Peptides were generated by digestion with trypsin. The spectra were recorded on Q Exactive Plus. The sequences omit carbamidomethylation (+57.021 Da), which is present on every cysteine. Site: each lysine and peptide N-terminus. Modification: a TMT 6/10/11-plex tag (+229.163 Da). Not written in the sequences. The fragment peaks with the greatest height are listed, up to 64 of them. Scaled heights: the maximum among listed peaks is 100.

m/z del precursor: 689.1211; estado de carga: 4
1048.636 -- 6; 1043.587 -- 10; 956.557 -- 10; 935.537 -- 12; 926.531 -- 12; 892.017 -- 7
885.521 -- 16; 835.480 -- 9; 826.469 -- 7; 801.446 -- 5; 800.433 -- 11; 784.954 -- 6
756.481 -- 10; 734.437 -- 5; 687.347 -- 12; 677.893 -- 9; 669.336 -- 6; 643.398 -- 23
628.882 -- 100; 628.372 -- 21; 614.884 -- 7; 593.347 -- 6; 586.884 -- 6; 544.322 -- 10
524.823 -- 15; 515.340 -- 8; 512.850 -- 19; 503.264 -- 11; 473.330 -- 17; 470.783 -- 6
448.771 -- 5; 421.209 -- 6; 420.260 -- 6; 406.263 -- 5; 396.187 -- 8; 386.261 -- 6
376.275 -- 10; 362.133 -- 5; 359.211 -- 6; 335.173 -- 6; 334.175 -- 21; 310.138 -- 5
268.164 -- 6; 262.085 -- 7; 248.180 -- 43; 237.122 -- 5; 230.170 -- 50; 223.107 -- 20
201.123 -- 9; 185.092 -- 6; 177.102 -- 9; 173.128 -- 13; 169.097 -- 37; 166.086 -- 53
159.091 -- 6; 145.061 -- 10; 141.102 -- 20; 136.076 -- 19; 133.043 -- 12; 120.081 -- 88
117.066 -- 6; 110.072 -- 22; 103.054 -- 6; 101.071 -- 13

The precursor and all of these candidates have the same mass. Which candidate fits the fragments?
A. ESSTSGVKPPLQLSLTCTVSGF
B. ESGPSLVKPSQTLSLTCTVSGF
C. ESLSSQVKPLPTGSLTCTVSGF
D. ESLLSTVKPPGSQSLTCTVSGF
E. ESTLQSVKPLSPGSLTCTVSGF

Answer B: ESGPSLVKPSQTLSLTCTVSGF. How many b and y ions does each candidate match? 7 for A, 12 for B, 6 for C, 6 for D and 6 for E.

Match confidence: 90%
Explained peaks: 101.071 (Imm-Q); 120.081 (Imm-F); 133.043 (Imm-C(cam)); 166.086 (y1); 223.107 (y2); 230.170 (cleaved tag); 310.138 (y3); 359.211 (b1); 503.264 (b3); 628.882 (b8^2+); 669.336 (b5-18); 687.347 (b5); 784.954 (b11^2+); 800.433 (b6); 826.469 (b12-18^2+); 835.480 (b12^2+); 892.017 (b13^2+); 926.531 (b14-18^2+); 935.537 (b14^2+)